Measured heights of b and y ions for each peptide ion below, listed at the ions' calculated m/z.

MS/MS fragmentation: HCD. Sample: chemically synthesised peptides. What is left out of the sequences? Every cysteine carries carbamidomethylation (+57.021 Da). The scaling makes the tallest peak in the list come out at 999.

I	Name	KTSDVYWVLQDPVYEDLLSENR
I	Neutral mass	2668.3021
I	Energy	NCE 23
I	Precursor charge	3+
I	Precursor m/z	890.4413
• [667.833, 999] y11++
• [505.237, 977] y4
• [668.333, 827] b11++
• [979.488, 718] b8
• [846.432, 569] y7
• [618.321, 555] y5
• [1138.537, 505] y9
• [975.474, 458] y8
• [880.420, 389] b7
• [1335.658, 363] b11
• [694.341, 298] b6
• [1092.572, 291] b9
• [1334.659, 275] y11
• [418.204, 233] y3
• [716.859, 227] b12++
• [725.346, 225] y12++
• [531.277, 212] b5
• [731.405, 192] y6
• [289.162, 178] y2
• [490.248, 170] b8++
• [845.918, 160] y14++
• [569.772, 151] y9++
• [969.960, 150] b16++
• [1220.631, 139] b10
• [766.393, 108] b13++
• [159.095, 107] b3++
• [789.376, 105] y13++
• [1026.502, 94] b17++
• [1237.606, 77] y10
• [546.790, 76] b9++
• [440.714, 68] b7++
• [847.925, 66] b14++
• [895.452, 61] y15++
• [1449.686, 61] y12
• [1083.044, 54] b18++
• [175.119, 50] y1
• [610.819, 49] b10++
• [988.492, 49] y16++
• [432.209, 43] b4
• [912.446, 40] b15++
• [1070.023, 21] y17++
• [317.182, 8] b3
• [230.150, 8] b2

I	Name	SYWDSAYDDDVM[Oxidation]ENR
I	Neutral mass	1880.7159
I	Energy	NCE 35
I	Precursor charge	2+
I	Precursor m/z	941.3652
• [289.162, 999] y2
• [1172.452, 894] y9
• [1009.389, 870] y8
• [175.119, 856] y1
• [894.362, 612] y7
• [664.308, 579] y5
• [779.335, 509] y6
• [1243.490, 483] y10
• [418.204, 424] y3
• [251.103, 418] b2
• [1330.522, 271] y11
• [565.240, 174] y4
• [1445.549, 173] y12
• [552.209, 155] b4

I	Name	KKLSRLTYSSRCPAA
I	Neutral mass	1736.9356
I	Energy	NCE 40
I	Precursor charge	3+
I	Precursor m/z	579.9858
• [741.380, 999] y13++
• [805.428, 903] y14++
• [129.102, 444] b2++
• [684.838, 164] y12++
• [748.341, 95] y7
• [258.145, 90] y3
• [911.404, 57] y8
• [1125.536, 44] y10
• [661.309, 42] y6
• [1012.452, 41] y9
• [418.175, 36] y4
• [257.197, 25] b2
• [641.322, 16] y11++
• [660.891, 14] b11++
• [414.277, 10] b7++
• [582.840, 10] b10++
• [307.211, 10] b5++
• [370.281, 9] b3
• [161.092, 8] y2
• [824.951, 5] b14++

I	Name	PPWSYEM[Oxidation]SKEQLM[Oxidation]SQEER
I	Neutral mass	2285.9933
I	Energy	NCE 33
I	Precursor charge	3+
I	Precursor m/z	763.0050
• [648.295, 999] y5
• [795.330, 757] y6
• [304.162, 712] y2
• [908.414, 629] y7
• [175.119, 425] y1
• [1165.515, 415] y9
• [1036.473, 412] y8
• [953.911, 393] y15++
• [760.330, 381] b6
• [907.365, 278] b7
• [631.287, 250] b5
• [195.113, 241] b2
• [994.398, 225] b8
• [1046.951, 219] y16++
• [626.271, 199] b10++
• [647.309, 199] y10++
• [561.263, 198] y4
• [690.825, 175] y11++
• [381.192, 172] b3
• [690.300, 168] b11++
• [828.864, 152] y13++
• [433.204, 144] y3
• [468.224, 134] b4
• [1095.478, 125] y17++
• [1380.642, 74] y11
• [398.169, 65] y6++
• [764.343, 59] y12++
• [820.360, 59] b13++
• [454.711, 42] y7++

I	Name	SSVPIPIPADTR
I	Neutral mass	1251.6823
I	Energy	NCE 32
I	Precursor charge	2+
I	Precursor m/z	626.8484
• [769.420, 999] y7
• [979.557, 376] y9
• [559.283, 374] y5
• [385.214, 117] y7++
• [276.167, 78] y2
• [371.193, 56] b4
• [882.504, 37] y8
• [175.071, 31] b2
• [175.119, 22] y1
• [274.140, 22] b3
• [672.367, 20] y6
• [490.282, 15] y9++
• [441.756, 13] y8++
• [539.816, 11] y10++
• [484.277, 10] b5
• [391.194, 7] y3
• [462.231, 7] y4
• [1078.625, 4] y10
• [581.329, 3] b6